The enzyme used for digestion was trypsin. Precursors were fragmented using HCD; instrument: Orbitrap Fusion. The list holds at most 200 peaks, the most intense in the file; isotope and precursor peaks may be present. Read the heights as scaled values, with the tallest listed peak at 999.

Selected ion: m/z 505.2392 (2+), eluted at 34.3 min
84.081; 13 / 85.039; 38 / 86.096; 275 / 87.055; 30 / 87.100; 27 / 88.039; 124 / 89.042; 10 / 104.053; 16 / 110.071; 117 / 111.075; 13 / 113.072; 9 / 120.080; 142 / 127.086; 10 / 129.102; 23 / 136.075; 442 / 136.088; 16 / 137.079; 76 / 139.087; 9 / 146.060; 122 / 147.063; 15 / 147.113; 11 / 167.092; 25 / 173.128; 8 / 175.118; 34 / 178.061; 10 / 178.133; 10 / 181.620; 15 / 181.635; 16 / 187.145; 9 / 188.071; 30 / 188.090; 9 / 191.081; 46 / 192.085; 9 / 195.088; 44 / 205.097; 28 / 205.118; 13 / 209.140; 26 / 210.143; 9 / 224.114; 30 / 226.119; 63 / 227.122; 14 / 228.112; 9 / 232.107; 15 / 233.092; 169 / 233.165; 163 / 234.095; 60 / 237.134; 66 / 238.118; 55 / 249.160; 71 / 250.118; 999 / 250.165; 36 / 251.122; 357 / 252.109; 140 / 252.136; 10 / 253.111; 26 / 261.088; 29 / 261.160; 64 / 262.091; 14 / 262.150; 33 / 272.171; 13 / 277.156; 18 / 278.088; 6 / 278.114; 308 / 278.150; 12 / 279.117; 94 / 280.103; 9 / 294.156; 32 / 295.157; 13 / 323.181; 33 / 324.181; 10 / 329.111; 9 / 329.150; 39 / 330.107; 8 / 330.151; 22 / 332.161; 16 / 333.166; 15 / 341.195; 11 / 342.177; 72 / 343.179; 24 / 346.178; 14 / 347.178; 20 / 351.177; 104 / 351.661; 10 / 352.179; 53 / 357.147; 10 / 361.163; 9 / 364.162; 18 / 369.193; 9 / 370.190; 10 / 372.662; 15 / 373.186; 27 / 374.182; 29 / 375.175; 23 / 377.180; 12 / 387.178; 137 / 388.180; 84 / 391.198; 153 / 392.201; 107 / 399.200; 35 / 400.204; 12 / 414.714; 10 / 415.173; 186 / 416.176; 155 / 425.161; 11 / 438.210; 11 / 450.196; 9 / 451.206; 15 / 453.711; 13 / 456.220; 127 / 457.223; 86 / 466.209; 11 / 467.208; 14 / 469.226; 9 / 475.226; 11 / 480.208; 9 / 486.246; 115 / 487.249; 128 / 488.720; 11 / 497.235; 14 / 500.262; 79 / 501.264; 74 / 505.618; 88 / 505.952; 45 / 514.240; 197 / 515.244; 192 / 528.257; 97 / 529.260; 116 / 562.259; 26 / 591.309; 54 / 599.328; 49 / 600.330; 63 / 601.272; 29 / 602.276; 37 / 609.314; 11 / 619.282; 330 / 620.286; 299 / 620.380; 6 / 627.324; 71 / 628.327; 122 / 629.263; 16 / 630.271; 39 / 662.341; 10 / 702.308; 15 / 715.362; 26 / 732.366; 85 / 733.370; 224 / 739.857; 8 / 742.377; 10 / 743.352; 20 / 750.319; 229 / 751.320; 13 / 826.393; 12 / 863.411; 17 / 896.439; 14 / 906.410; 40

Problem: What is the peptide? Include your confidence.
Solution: {"NYIYGGHVS": "99%"}

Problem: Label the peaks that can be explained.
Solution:
205.118: y(2)+ +VS
342.177: y(3)+ +H
399.200: y(4)+ +G
456.220: y(5)+ +G
619.282: y(6)+ +Y
732.366: y(7)+ +I
278.114: b(2)+ +NY
391.198: b(3)+ +I
88.039: y(1)-H2O+
438.210: y(5)-H2O+
601.272: y(6)-H2O+
261.088: b(2)-NH3+
373.186: b(3)-H2O+
87.055: a(1)+
250.118: a(2)+
167.092: GH-CO internal
195.088: GH internal
209.140: HV-CO internal
237.134: HV internal
249.160: YI-CO internal
252.109: GGH internal
277.156: YI internal
294.156: GHV internal
351.177: GGHV internal
415.173: YGGH internal
86.096: immonium L/I
110.071: immonium H
136.075: immonium Y
87.100: immonium L/I 13C
89.042: y(1)-H2O+ 13C
111.075: immonium H 13C
137.079: immonium Y 13C
210.143: HV-CO internal 13C
251.122: a(2)+ 13C
253.111: GGH internal 13C
279.117: b(2)+ 13C
295.157: GHV internal 13C
343.179: y(3)+ 13C
352.179: GGHV internal 13C
400.204: y(4)+ 13C

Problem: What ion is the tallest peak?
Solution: The signal at m/z 250.118 corresponds to a(2)+, namely the first 2 residues (NY), charge 1+, minus CO.

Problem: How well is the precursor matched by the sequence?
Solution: A theoretical m/z of 505.2405 puts the error at -2.6 ppm.